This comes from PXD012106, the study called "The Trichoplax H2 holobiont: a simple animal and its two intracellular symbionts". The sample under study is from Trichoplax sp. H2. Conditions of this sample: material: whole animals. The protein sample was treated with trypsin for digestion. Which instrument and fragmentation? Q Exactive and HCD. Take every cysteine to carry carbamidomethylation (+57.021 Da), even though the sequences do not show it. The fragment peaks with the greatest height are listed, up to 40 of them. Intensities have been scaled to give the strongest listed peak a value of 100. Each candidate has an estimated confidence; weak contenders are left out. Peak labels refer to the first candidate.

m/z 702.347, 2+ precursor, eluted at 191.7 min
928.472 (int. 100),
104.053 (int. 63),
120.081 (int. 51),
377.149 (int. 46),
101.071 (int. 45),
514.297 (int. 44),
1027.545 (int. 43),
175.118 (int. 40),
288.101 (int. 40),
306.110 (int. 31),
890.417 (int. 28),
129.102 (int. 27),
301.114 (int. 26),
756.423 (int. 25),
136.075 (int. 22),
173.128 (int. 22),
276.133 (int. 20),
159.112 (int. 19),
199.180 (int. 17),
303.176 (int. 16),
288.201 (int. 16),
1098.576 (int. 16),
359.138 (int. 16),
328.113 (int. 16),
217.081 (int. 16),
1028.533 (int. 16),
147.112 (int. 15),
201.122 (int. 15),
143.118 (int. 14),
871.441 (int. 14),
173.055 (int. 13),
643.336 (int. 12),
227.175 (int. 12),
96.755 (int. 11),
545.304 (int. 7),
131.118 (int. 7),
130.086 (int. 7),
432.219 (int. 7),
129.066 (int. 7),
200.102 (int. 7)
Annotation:
104.053  M immonium
173.055  GD internal
175.118  y1
288.101  b3-H2O
288.201  y2
306.110  b3
359.138  b4-H2O
377.149  b4
514.297  y4
643.336  y5
756.423  y6
871.441  y7
928.472  y8
1027.545  y9
1098.576  y10
Leading candidate: SSMAVGDLEPELR
Certainty: 99%
Modified residues: none
Molecular formula: C58H98N16O22S
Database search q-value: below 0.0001
Source protein: Sidoreflexin (TRIADDRAFT_31298, B3S978)
Neutral mass: 1402.679 Da
Order not shown by the fragments: S1-M3, P10-E11